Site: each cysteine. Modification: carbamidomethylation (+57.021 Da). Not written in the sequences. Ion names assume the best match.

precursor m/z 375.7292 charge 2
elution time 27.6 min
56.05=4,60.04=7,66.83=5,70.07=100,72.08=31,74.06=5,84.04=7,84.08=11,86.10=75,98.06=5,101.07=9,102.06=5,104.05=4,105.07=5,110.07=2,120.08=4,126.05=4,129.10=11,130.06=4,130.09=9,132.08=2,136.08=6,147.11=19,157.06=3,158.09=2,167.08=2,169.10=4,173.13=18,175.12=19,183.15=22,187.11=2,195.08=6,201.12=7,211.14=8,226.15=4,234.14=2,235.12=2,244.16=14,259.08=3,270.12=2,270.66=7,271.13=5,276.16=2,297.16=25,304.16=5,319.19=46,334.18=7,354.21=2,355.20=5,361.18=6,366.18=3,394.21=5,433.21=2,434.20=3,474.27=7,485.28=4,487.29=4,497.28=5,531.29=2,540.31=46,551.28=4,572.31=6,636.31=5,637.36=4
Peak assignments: imm. P at 70.07, imm. Q-NH3 at 84.04, imm. K-NH3 at 84.08, imm. L/I at 86.10, imm. Q at 101.07, y(1)-H2O at 129.10, y(1)-NH3 at 130.09, y(1) at 147.11, int(PA) at 169.10, a(2) at 183.15, b(2) at 211.14, y(2)-H2O at 226.15, y(2) at 244.16, y(5) 2+ at 270.66, int(PAQ) at 297.16, y(6) 2+ at 319.19, y(3)-H2O at 354.21, y(3)-NH3 at 355.20, int(PPAQ) at 394.21, y(5) at 540.31, y(6) at 637.36
Proposed peptide: LPPAQPK
How sure: fairly confident
Chemical formula: C35H59N9O9 | Matched intensity: 65% | Source protein: WD repeat-containing protein 43 (Wdr43, Q6ZQL4) | Protein positions: 416-422 | Species: Mus musculus

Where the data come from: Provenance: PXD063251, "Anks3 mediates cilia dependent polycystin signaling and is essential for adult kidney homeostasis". The sample was obtained from Mus musculus. Sample conditions: strain: Pkd1 flox/flox; Pax8rtTA; TetOCre; material: primary kidney cell culture; extract: anti-Anks3 immunoprecipitate, 75 kDa gel band. The digestion used trypsin. The measurements were made on Q Exactive Plus.